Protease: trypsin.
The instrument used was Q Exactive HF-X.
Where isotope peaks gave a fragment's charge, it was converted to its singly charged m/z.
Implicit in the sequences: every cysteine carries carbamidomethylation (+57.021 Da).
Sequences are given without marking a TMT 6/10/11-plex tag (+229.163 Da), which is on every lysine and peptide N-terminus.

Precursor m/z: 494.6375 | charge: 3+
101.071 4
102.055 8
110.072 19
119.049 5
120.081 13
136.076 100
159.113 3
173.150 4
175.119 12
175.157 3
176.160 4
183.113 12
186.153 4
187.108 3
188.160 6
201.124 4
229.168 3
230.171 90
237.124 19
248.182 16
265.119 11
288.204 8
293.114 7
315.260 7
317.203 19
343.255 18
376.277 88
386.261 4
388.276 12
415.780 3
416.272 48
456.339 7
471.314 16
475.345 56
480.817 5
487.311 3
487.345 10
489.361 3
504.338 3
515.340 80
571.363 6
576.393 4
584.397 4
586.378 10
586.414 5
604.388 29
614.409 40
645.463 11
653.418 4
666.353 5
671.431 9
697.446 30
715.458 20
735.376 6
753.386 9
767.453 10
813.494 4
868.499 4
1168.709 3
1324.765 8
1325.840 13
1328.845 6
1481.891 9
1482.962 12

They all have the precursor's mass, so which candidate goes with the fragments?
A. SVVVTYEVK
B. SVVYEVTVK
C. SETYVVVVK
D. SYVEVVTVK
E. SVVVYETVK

The answer is A.

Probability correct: 99%
Peaks accounted for: E immonium = 102.055 | Y immonium = 136.076 | int(VT-H2O) = 183.113 | int(VT) = 201.124 | cleaved tag = 230.171 | int(TY-CO) = 237.124 | int(TY) = 265.119 | int(YE) = 293.114 | b1 = 317.203 | y1 = 376.277 | a2 = 388.276 | b2 = 416.272 | y2 = 475.345 | a3 = 487.345 | b3 = 515.340 | y3-H2O = 586.378 | a4 = 586.414 | y3 = 604.388 | b4 = 614.409 | b5-H2O = 697.446 | b5 = 715.458 | y4 = 767.453 | y5 = 868.499